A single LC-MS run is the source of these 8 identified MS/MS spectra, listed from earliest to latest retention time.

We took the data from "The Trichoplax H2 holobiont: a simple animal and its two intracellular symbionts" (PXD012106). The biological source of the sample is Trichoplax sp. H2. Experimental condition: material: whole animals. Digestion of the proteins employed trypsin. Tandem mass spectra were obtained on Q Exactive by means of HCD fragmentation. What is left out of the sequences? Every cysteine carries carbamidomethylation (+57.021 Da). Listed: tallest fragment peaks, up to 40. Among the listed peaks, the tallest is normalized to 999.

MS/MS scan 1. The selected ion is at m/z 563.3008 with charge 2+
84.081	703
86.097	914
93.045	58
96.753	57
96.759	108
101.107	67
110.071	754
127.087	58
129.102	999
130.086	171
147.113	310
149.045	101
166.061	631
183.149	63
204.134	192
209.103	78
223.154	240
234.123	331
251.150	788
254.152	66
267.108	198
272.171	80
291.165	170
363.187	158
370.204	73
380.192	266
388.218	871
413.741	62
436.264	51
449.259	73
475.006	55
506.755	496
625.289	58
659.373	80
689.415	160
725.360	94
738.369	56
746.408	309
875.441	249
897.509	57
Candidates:
1. IHESTGLPSGK 99%
Matched intensity: 77%; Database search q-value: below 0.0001; Protein match: Splicing factor 3A subunit 1 (TRIADDRAFT_19623, B3RL27)
Identified fragments: 84.081 (K-NH3 immonium) | 86.097 (L/I immonium) | 101.107 (K immonium) | 110.071 (H immonium) | 129.102 (y1-H2O+) | 130.086 (y1-NH3+) | 147.113 (y1+) | 204.134 (y2+) | 223.154 (a2+) | 251.150 (b2+) | 267.108 (int. HE) | 291.165 (y3+) | 370.204 (y4-H2O+) | 380.192 (b3+) | 388.218 (y4+) | 506.755 (y10++) | 625.289 (b6+) | 659.373 (y7+) | 738.369 (b7+) | 746.408 (y8+) | 875.441 (y9+)

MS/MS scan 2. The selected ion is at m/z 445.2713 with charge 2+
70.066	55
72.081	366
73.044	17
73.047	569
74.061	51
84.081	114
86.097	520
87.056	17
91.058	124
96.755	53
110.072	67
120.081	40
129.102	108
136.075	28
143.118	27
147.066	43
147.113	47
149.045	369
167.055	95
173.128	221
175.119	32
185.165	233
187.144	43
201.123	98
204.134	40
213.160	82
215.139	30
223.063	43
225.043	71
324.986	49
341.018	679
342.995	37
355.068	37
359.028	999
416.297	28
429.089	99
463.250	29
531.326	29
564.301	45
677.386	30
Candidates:
1. VLITTGTGK 99%
Matched intensity: 29%; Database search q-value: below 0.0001; Protein match: Uncharacterized protein (TRIADDRAFT_52755, B3RK88)
Identified fragments: 72.081 (V immonium) | 74.061 (T immonium) | 84.081 (K-NH3 immonium) | 86.097 (L/I immonium) | 129.102 (y1-H2O+) | 147.113 (y1+) | 185.165 (a2+) | 204.134 (y2+) | 213.160 (b2+) | 463.250 (y5+) | 564.301 (y6+) | 677.386 (y7+)

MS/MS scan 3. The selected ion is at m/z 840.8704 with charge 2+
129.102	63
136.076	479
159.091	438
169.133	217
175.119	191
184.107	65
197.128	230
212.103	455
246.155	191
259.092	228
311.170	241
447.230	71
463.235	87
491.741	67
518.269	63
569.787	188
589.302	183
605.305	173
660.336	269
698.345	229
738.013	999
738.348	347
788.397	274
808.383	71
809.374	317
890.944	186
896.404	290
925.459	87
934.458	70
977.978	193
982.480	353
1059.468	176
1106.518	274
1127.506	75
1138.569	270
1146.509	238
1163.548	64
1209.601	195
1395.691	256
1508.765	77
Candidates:
1. EEYLSYSPSYTDAR 99%
Matched intensity: 24%; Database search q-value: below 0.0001; Protein match: Aminopeptidase (TRIADDRAFT_63531, B3RHX6)
Identified fragments: 136.076 (Y immonium) | 175.119 (y1+) | 246.155 (y2+) | 259.092 (b2+) | 809.374 (y7+) | 896.404 (y8+) | 1059.468 (y9+) | 1146.509 (y10+)

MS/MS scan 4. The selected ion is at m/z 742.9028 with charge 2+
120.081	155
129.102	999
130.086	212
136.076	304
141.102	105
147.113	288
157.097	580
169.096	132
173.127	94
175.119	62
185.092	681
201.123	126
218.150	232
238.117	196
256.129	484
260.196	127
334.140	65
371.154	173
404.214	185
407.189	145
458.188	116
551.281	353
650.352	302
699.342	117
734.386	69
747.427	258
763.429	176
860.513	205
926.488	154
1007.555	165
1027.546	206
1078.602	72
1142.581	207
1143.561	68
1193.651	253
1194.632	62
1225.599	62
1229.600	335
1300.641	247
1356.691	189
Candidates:
1. KYDAFIASESLIK 99%
Matched intensity: 38%; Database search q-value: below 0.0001; Protein match: Large ribosomal subunit protein uL1 (TRIADDRAFT_63100, B3RRK5)
Identified fragments: 120.081 (F immonium) | 129.102 (y1-H2O+) | 130.086 (y1-NH3+) | 136.076 (Y immonium) | 147.113 (y1+) | 260.196 (y2+) | 334.140 (int. DAF) | 407.189 (b3+) | 734.386 (precursor-NH3++) | 747.427 (y7+) | 860.513 (y8+) | 1078.602 (y10+) | 1193.651 (y11+) | 1225.599 (b11+) | 1356.691 (y12+)
Looks chimeric with: SPASDTYIVFGEAK [z=2] - 185.092 (b2+) | 218.150 (y2+) | 256.129 (b3+) | 404.214 (y4+) | 458.188 (b5+) | 551.281 (y5+) | 650.352 (y6+) | 763.429 (y7+) | 926.488 (y8+) | 1027.546 (y9+) | 1229.600 (y11+) | 1300.641 (y12+)

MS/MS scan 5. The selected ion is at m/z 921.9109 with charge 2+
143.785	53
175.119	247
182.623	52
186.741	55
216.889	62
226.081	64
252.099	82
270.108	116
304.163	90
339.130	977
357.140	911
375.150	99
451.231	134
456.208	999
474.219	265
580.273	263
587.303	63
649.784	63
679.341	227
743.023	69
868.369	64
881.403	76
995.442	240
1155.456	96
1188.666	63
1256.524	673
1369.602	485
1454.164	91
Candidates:
1. [Acetyl]-ASSSVITCNSDVEFER 99%
Matched intensity: 73%; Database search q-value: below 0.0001; Protein match: Thioredoxin-like protein 1 (TRIADDRAFT_30625, B3S7S6)
Identified fragments: 175.119 (y1+) | 270.108 (b3-H2O+) | 304.163 (y2+) | 357.140 (b4-H2O+) | 375.150 (b4+) | 451.231 (y3+) | 456.208 (b5-H2O+) | 474.219 (b5+) | 580.273 (y4+) | 587.303 (b6+) | 679.341 (y5+) | 881.403 (y7+) | 995.442 (y8+) | 1256.524 (y10+) | 1369.602 (y11+)

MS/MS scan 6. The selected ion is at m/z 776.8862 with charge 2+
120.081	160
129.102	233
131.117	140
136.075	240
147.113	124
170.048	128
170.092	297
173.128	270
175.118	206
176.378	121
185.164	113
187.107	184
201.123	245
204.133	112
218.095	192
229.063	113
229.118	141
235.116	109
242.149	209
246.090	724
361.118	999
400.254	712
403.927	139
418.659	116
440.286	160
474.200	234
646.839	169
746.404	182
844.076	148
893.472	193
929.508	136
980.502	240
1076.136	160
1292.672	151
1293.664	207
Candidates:
1. NMDLVSFTGSTPVGK 99%
Matched intensity: 60%; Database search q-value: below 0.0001; Protein match: aldehyde dehydrogenase (NAD(+)) (TRIADDRAFT_35608, B3RRD4)
Identified fragments: 120.081 (F immonium) | 129.102 (y1-H2O+) | 147.113 (y1+) | 187.107 (y2-NH3+) | 201.123 (int. DL-CO) | 204.133 (y2+) | 218.095 (a2+) | 229.063 (b2-NH3+) | 229.118 (int. DL) | 246.090 (b2+) | 361.118 (b3+) | 400.254 (y4+) | 474.200 (b4+) | 746.404 (y8+) | 893.472 (y9+) | 980.502 (y10+)

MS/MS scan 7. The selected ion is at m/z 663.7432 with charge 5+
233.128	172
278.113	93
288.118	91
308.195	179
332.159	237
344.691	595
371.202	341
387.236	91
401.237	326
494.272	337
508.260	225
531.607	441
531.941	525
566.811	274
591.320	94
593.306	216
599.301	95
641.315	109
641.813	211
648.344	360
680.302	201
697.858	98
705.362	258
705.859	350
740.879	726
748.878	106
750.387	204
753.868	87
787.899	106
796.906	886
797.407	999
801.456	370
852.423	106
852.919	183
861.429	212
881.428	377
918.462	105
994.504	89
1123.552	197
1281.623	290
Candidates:
1. KHDLPPLPYAYNALEPTISAEIMELHHSK 99%
Matched intensity: 91%; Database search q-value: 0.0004; Protein match: Superoxide dismutase (TRIADDRAFT_21084, B3RPN1)
Identified fragments: 278.113 (int. YN) | 288.118 (int. SAE) | 308.195 (int. LPP) | 332.159 (int. PYA) | 344.691 (b6++) | 371.202 (y3+) | 401.237 (b7++) | 494.272 (b4+) | 508.260 (y4+) | 531.607 (y14+++) | 531.941 (y14+++ isotope) | 566.811 (b10++) | 591.320 (b5+) | 599.301 (int. PTISAE) | 641.315 (y11++) | 648.344 (b11++) | 680.302 (int. PYAYNA) | 697.858 (y12++) | 705.362 (b12++) | 705.859 (b12++ isotope) | 740.879 (b13++) | 750.387 (y6+) | 787.899 (y14-H2O++) | 796.906 (y14++) | 797.407 (y14++ isotope) | 801.456 (b7+) | 852.423 (y15-H2O++) | 852.919 (y15-NH3++) | 861.429 (y15++) | 881.428 (y7+) | 994.504 (y8+) | 1123.552 (y9+) | 1281.623 (y11+)

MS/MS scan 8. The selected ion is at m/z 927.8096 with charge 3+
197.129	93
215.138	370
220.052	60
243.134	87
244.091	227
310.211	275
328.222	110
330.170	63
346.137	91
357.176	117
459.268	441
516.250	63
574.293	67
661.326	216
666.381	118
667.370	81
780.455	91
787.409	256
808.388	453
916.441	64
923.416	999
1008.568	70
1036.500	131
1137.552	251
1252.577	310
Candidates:
1. ITILENLGATLDQFDTIDFSDNGIR 90%
Matched intensity: 88%; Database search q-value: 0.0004; Protein match: U2A'/phosphoprotein 32 family A C-terminal domain-containing protein (TRIADDRAFT_28604, B3S3U5)
Identified fragments: 197.129 (b2-H2O+) | 215.138 (b2+) | 243.134 (int. LE) | 244.091 (int. EN) | 310.211 (b3-H2O+) | 328.222 (b3+) | 357.176 (int. LEN) | 459.268 (y4+) | 574.293 (y5+) | 661.326 (y6+) | 666.381 (b6-H2O+) | 667.370 (b6-NH3+) | 780.455 (b7-NH3+) | 808.388 (y7+) | 923.416 (y8+) | 1008.568 (b10-H2O+) | 1036.500 (y9+) | 1137.552 (y10+) | 1252.577 (y11+)